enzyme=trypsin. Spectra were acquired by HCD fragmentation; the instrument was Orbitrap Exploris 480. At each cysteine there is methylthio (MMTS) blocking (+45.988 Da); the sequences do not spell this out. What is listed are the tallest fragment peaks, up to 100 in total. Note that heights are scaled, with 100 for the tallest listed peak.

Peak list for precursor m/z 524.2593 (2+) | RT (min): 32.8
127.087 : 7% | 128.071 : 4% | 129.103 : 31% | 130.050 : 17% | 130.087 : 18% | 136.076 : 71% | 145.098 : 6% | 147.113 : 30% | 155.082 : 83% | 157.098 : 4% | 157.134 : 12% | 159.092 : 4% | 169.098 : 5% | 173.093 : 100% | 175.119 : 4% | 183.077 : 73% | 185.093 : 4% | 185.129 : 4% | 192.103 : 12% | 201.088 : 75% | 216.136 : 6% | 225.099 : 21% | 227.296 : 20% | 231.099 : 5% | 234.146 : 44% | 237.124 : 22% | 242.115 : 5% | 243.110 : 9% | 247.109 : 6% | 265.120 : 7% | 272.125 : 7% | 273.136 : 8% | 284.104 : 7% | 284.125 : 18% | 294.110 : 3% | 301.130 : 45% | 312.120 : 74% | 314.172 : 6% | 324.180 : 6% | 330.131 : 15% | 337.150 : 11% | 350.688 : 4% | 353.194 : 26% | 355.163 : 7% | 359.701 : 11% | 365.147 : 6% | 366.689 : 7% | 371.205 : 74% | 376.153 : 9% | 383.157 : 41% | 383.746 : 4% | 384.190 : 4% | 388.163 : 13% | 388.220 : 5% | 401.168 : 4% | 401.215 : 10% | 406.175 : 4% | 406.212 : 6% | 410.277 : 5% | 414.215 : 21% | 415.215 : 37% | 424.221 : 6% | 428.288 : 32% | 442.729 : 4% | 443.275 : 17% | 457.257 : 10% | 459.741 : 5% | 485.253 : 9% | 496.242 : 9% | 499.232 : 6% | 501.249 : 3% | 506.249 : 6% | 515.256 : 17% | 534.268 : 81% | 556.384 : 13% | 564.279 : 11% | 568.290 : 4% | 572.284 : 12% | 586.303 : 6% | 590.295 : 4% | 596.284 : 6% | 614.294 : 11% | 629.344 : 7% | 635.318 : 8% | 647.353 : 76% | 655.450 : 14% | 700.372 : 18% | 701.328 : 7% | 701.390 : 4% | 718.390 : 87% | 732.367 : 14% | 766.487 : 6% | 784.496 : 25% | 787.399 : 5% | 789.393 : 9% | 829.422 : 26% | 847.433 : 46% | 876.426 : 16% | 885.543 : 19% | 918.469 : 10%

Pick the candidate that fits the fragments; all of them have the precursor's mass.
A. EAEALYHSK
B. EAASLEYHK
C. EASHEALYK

A, which is EAEALYHSK. b and y ions matched: 15 for A, 7 for B and 6 for C.

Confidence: very strong, 99%
Peak annotations: 173.093 is a2, 718.390 is y6, 534.268 is y4, 647.353 is y5, 201.088 is b2, 371.205 is y3, 312.120 is b3-H2O, 183.077 is b2-H2O, 136.076 is Y immonium, 847.433 is y7, 301.130 is int. YH, 234.146 is y2, 383.157 is b4-H2O, 415.215 is y7-H2O^2, 129.103 is y1-H2O, 147.113 is y1, 353.194 is y3-H2O, 829.422 is y7-H2O, 225.099 is int. HS, 414.215 is int. LYH, 130.087 is y1-NH3, 515.256 is p-H2O^2, 330.131 is b3, 388.163 is int. YHS, 157.134 is int. AL-CO, 359.701 is y6^2, 918.469 is y8, 496.242 is b5-H2O, 485.253 is int. ALYH, 273.136 is int. YH-CO, 629.344 is y5-H2O, 272.125 is int. AEA, 216.136 is y2-H2O, 324.180 is y5^2, 314.172 is int. EAL, 424.221 is y7^2, 459.741 is y8^2, 401.168 is b4, 185.129 is int. AL, 501.249 is int. LYHS